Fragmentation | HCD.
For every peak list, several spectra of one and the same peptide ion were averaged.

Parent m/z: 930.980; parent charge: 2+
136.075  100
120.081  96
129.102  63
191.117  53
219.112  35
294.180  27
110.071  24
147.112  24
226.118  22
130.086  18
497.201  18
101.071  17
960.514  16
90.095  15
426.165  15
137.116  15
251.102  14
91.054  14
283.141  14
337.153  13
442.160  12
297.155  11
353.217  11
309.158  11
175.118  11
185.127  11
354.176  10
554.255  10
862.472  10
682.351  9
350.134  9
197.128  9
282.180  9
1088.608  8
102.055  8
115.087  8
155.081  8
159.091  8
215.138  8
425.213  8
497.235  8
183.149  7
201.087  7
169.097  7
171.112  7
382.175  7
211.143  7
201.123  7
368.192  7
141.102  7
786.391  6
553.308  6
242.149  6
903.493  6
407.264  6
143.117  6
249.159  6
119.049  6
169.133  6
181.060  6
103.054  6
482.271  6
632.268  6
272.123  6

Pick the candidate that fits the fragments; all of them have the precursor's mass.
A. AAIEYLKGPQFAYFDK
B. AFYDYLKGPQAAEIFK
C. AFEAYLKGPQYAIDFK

B

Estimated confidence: confident, 99%
Ions assigned: 101.071 [imm. Q]; 102.055 [imm. E]; 120.081 [imm. F]; 129.102 [y1-H2O]; 130.086 [y1-NH3]; 136.075 [imm. Y]; 147.112 [y1]; 155.081 [int. GP]; 191.117 [a2]; 201.087 [int. AE]; 219.112 [b2]; 226.118 [int. PQ]; 272.123 [int. AAE]; 283.141 [int. GPQ]; 294.180 [y2]; 297.155 [int. PQA]; 354.176 [a3]; 368.192 [int. PQAA]; 382.175 [b3]; 407.264 [y3]; 426.165 [int. FYD]; 442.160 [int. YDY]; 497.201 [b4]; 497.235 [int. PQAAE]; 903.493 [y8]; 960.514 [y9]; 1088.608 [y10]